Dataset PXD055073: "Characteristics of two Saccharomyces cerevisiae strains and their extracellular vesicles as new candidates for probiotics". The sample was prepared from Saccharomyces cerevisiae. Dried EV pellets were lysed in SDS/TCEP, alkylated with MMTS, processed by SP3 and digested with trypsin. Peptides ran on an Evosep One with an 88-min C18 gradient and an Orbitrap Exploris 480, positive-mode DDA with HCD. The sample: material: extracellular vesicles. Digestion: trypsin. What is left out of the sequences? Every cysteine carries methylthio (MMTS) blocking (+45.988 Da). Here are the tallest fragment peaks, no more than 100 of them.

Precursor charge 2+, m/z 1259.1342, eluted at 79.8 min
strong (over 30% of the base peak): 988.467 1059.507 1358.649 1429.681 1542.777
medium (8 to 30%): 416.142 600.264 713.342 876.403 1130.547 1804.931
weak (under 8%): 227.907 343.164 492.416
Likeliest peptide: ALNDADIYVIADLAAPATSINRDD, fairly high, 90%
Bonds covered: 9 of 23
Peptide ends: one end was not made by the enzyme
Residues the ladder does not order: A1-D6, D12-L13, P16-D24
Explained peaks: 988.467 = y9, 1059.507 = y10, 1130.547 = y11, 1358.649 = y13, 1429.681 = y14, 1542.777 = y15, 1804.931 = y17, 600.264 = b6, 713.342 = b7, 876.403 = b8, 343.164 = internal LND, 416.142 = internal NDAD